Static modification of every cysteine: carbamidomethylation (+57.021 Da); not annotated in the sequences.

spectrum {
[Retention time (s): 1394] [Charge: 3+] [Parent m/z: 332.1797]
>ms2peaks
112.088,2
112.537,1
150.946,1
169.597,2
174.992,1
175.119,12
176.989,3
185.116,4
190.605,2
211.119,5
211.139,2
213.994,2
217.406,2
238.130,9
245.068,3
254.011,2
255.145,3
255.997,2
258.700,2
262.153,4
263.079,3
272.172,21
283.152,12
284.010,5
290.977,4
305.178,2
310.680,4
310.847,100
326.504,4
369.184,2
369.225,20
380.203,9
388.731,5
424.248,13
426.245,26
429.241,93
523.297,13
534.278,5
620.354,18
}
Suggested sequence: M(+15.99)ARPPGPPR (prob. 99%)
Mods: oxidation on M1 | Chemical formula: C42H71N15O11S | Theoretical neutral mass: 993.5178 Da | Mass error: -0.6 ppm | Matched intensity: 59% | Cleavages seen: 8 of 8 | Protein match: Transcription factor Gibbin (AHDC1, Q5TGY3) | Position in protein: 1521-1529 | Species: Homo sapiens | Precursor neutral mass: 993.517 Da
Fragment ions: precursor-64^3+ at 310.847 | y4 at 426.245 | y2 at 272.172 | y3 at 369.225 | y6 at 620.354 | y8^2+ at 424.248 | y5 at 523.297 | y1 at 175.119 | y7^2+ at 388.731 | y3^2+ at 185.116 | y6^2+ at 310.680 | y5^2+ at 262.153 | precursor-17^3+ at 326.504 | y2-17 at 255.145 | R-17 immonium at 112.088

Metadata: Sampled organism(s): Homo sapiens. Spectra were acquired by HCD fragmentation.